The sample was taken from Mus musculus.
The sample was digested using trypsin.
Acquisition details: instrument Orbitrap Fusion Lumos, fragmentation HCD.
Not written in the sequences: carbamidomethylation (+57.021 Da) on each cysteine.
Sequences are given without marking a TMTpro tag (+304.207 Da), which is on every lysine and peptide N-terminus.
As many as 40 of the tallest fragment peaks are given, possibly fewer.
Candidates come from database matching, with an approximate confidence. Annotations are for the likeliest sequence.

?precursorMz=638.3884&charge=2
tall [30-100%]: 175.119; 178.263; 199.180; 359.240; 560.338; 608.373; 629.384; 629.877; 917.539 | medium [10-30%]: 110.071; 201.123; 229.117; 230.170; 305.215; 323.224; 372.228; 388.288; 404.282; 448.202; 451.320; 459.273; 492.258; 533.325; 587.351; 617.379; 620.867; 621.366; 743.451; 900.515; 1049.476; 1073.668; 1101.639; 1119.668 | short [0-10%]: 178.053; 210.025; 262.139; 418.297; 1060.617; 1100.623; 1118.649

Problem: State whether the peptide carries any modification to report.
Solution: None.

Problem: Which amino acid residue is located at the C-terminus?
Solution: Residue: arginine (R).

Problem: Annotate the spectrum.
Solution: 175.119: y1 +R; 359.240: y3 +LA; 587.351: y5 +LD; 743.451: y6 +R; 372.228: y6²⁺; 418.297: b1 +L; 533.325: b2 +D; 917.539: b5 +RLD; 459.273: b5²⁺; 900.515: b5-NH3; 629.384: precursor-H2O²⁺; 629.877: precursor-NH3²⁺; 201.123: int LD-CO; 229.117: int LD; 305.215: intact tag

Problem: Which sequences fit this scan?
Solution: LDRLDLAR
Certainty: very likely

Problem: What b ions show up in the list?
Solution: b1, b2 and b5.

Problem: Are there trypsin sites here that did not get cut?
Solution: The peptide has 1, after R3.

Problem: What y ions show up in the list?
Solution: y1, y3, y5 and y6.